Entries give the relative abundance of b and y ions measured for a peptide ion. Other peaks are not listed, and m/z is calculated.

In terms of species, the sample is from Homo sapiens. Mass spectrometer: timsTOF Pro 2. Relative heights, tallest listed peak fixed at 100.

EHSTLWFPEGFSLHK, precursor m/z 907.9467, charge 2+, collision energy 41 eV
> 267.109|53 "b2"
> 284.172|83 "y2"
> 354.141|100 "b3"
> 484.288|60 "y4"
> 568.273|75 "b5"
> 688.378|65 "y6"
> 901.420|74 "b7"
> 914.473|43 "y8"
> 998.473|75 "b8"
> 1061.542|27 "y9"
> 1247.621|12 "y10"
> 1360.705|53 "y11"

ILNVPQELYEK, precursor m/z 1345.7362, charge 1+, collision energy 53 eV
> 552.303|64 "y4"
> 681.345|54 "y5"
> 794.441|30 "b7"
> 906.457|100 "y7"
> 907.525|33 "b8"
> 1070.588|40 "b9"
> 1119.568|33 "y9"
> 1199.631|24 "b10"

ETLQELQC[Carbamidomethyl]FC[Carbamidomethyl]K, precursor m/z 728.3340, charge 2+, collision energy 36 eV
> 231.098|37 "b2"
> 307.143|39 "y2"
> 454.212|57 "y3"
> 472.240|34 "b4"
> 601.283|28 "b5"
> 614.242|45 "y4"
> 714.367|45 "b6"
> 742.301|89 "y5"
> 855.385|55 "y6"
> 984.428|100 "y7"
> 1002.456|50 "b8"
> 1112.486|38 "y8"
> 1225.570|22 "y9"

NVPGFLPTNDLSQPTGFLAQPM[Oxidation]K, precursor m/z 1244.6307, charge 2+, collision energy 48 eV
> 515.261|39 "b5"
> 628.345|83 "b6"
> 907.471|100 "y8"
> 940.489|98 "b9"
> 1233.630|44 "y11"

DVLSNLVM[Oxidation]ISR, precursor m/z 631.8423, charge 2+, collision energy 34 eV
> 328.187|46 "b3"
> 529.262|66 "b5"
> 621.339|85 "y5"
> 734.423|71 "y6"
> 848.466|62 "y7"
> 935.498|100 "y8"
> 1048.582|41 "y9"

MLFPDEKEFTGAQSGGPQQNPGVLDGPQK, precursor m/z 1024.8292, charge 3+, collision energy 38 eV
> 245.132|66 "b2"
> 372.224|100 "y3"
> 392.200|60 "b3"
> 429.246|55 "y4"
> 455.753|68 "y9(2+)"
> 544.273|41 "y5"
> 604.280|33 "b5"
> 657.357|74 "y6"
> 689.360|53 "y13(2+)"
> 733.323|51 "b6"
> 747.850|44 "b13(2+)"
> 789.897|25 "y16(2+)"
> 813.446|19 "y8"
> 819.877|19 "b15(2+)"
> 861.417|41 "b7"
> 910.499|38 "y9"
> 960.943|30 "b18(2+)"
> 968.480|51 "y20(2+)"
> 990.460|25 "b8"
> 1024.542|35 "y10"
> 1024.973|51 "b19(2+)"
> 1081.994|70 "b20(2+)"
> 1137.529|44 "b9"
> 1152.601|35 "y11"
> 1159.031|43 "b22(2+)"
> 1208.566|28 "b23(2+)"
> 1292.617|54 "y25(2+)"
> 1322.621|29 "b25(2+)"

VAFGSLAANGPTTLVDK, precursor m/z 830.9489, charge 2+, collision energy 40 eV
> 262.140|50 "y2"
> 361.208|66 "y3"
> 375.203|34 "b4"
> 462.235|55 "b5"
> 474.292|46 "y4"
> 575.319|41 "b6"
> 575.340|64 "y5"
> 646.356|92 "b7"
> 676.388|37 "y6"
> 717.393|100 "b8"
> 773.440|33 "y7"
> 830.462|94 "y8"
> 831.436|56 "b9"
> 888.457|42 "b10"
> 944.505|64 "y9"
> 985.510|18 "b11"
> 1015.542|50 "y10"
> 1086.558|73 "b12"
> 1086.579|47 "y11"
> 1187.605|33 "b13"
> 1199.663|39 "y12"
> 1286.695|47 "y13"
> 1343.717|42 "y14"
> 1399.758|42 "b15"

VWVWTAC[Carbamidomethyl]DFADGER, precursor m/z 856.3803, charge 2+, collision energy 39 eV
> 286.155|100 "b2"
> 385.223|78 "b3"
> 476.210|43 "y4"
> 571.303|45 "b4"
> 672.350|45 "b5"
> 694.315|37 "y6"
> 809.342|68 "y7"
> 969.373|33 "y8"
> 1018.445|37 "b8"
> 1040.410|26 "y9"
> 1141.458|39 "y10"
> 1426.606|40 "y12"

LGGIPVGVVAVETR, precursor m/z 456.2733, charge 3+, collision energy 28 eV
> 228.134|18 "b3"
> 276.167|14 "y2"
> 288.161|13 "y5(2+)"
> 337.695|12 "y6(2+)"
> 341.218|9 "b4"
> 405.209|31 "y3"
> 438.271|24 "b5"
> 504.278|70 "y4"
> 513.801|19 "y10(2+)"
> 537.340|10 "b6"
> 575.315|100 "y5"
> 594.361|41 "b7"
> 674.383|53 "y6"
> 693.429|9 "b8"
> 773.452|9 "y7"
> 792.498|8 "b9"
> 830.473|22 "y8"
> 863.535|6 "b10"
> 929.541|6 "y9"
> 1026.594|9 "y10"

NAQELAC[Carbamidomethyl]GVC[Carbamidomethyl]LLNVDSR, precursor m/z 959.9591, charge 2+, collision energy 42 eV
> 262.151|45 "y2"
> 314.146|19 "b3"
> 377.178|73 "y3"
> 443.188|74 "b4"
> 476.246|28 "y4"
> 556.273|48 "b5"
> 590.289|100 "y5"
> 627.310|30 "b6"
> 703.373|57 "y6"
> 787.340|34 "b7"
> 816.457|36 "y7"
> 844.362|35 "b8"
> 943.430|19 "b9"
> 976.488|22 "y8"
> 1132.578|21 "y10"
> 1216.545|20 "b11"
> 1292.609|23 "y11"
> 1329.629|22 "b12"
> 1363.646|35 "y12"

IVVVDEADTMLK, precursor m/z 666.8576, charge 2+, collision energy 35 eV
> 213.160|67 "b2"
> 260.197|77 "y2"
> 312.228|61 "b3"
> 411.297|45 "b4"
> 492.285|52 "y4"
> 526.324|46 "b5"
> 607.312|38 "y5"
> 678.349|40 "y6"
> 807.392|38 "y7"
> 841.430|4 "b8"
> 922.419|100 "y8"
> 1021.487|28 "y9"
> 1120.555|35 "y10"
> 1186.602|49 "b11"

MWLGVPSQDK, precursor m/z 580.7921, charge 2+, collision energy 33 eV
> 477.230|55 "y4"
> 574.283|80 "y5"
> 587.301|32 "b5"
> 673.352|58 "y6"
> 730.373|67 "y7"
> 843.457|100 "y8"

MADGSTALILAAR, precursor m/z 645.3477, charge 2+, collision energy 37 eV
> 317.193|12 "y3"
> 318.112|18 "b3"
> 375.133|25 "b4"
> 430.277|45 "y4"
> 462.165|13 "b5"
> 543.361|63 "y5"
> 563.213|14 "b6"
> 634.250|11 "b7"
> 656.445|66 "y6"
> 727.482|100 "y7"
> 747.334|17 "b8"
> 828.530|57 "y8"
> 860.418|11 "b9"
> 915.562|30 "y9"
> 972.584|81 "y10"
> 1087.611|71 "y11"
> 1158.648|14 "y12"

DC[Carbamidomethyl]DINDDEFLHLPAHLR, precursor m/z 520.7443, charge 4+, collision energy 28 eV
> 297.180|48 "y5(2+)"
> 391.092|55 "b3"
> 422.251|52 "y7(2+)"
> 425.262|35 "y3"
> 478.793|54 "y8(2+)"
> 496.299|46 "y4"
> 504.176|49 "b4"
> 552.327|45 "y9(2+)"
> 593.352|100 "y5"
> 616.849|78 "y10(2+)"
> 674.362|58 "y11(2+)"
> 706.436|99 "y6"
> 731.875|56 "y12(2+)"
> 733.246|31 "b6"
> 788.897|59 "y13(2+)"
> 843.495|33 "y7"
> 845.439|44 "y14(2+)"
> 956.579|26 "y8"